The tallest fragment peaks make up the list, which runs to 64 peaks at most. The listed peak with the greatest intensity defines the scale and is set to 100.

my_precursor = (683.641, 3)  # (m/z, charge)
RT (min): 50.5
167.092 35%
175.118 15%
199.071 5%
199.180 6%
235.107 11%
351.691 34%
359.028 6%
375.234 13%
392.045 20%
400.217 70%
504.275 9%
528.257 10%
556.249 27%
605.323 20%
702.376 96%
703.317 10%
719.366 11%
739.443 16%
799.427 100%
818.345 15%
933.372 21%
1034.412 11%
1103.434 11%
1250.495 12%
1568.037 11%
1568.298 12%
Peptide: (cam)-DFVHFDDTSEPPTETVR (prob. 0.50); or DFVH(cam)FDDTSEPPTETVR (prob. 0.20)
Precursor neutral mass: 2047.901 Da
Peak assignments (first sequence):
175.118	y1+
375.234	y3+
504.275	y4+
605.323	y5+
702.376	y6+
351.691	y6++
799.427	y7+
400.217	y7++
556.249	b4+
703.317	b5+
818.345	b6+
933.372	b7+
1034.412	b8+
1250.495	b10+
1103.434	b9-H2O+
528.257	a4+

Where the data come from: The origin of the sample is Bos taurus. The sample: strain: TBL20 (BL20 infected with Theileria annulata Hissar); material: extracellular vesicles from culture supernatant; treatment: Theileria annulata infection; time: 12 hours conditioning; medium: RPMI with 20% EV-depleted fetal calf serum; extract: ultracentrifugation EV pellet, tryptic digest. The digestion used trypsin. The mass spectrometer used for acquisition was Q Exactive.